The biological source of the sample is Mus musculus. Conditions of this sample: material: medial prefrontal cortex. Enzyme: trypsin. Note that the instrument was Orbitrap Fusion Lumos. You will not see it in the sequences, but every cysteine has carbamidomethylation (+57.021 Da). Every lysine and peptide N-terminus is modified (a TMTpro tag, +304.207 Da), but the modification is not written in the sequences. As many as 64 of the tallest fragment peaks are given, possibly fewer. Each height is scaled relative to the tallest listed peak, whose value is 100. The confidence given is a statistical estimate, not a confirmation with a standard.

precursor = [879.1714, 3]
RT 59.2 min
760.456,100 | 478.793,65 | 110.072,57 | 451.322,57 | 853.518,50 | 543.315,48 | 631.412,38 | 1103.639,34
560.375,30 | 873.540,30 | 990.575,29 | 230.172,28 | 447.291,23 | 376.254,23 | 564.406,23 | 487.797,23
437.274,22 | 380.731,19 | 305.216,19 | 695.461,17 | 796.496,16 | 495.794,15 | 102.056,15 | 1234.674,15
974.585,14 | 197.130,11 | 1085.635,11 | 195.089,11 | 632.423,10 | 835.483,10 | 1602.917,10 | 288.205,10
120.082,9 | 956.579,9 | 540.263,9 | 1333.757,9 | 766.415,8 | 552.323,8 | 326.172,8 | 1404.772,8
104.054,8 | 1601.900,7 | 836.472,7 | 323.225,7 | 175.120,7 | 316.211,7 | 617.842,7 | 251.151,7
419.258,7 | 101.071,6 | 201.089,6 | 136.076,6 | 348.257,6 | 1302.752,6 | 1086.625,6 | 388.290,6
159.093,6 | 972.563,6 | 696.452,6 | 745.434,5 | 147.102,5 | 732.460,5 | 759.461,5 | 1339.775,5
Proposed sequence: AALAEITEMVAQLHGTMIK
Match confidence: 0.99
Modified residues: only the fixed ones
Formula: C104[13C]14H201N25[15N]4O33S2
Bond coverage: 16 of 18
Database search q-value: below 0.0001
Species: Mus musculus
Measured neutral mass: 2634.492 Da
Order taken from the database: Q12-L13, T16-M17
Fragment annotation: 101.071 immonium Q; 102.056 immonium E; 104.054 immonium M; 110.072 immonium H; 195.089 int(HG); 201.089 int(AE); 251.151 int(LH); 305.216 tag ion; 348.257 a1; 376.254 b1; 447.291 b2; 451.322 y1; 495.794 y6^2; 560.375 b3; 564.406 y2; 631.412 b4; 732.460 a5; 760.456 b5; 796.496 y4; 853.518 y5; 873.540 b6; 956.579 b7-H2O; 972.563 y6-H2O; 974.585 b7; 990.575 y6; 1085.635 b8-H2O; 1086.625 y7-NH3; 1103.639 b8; 1234.674 b9; 1302.752 y9; 1333.757 b10; 1404.772 b11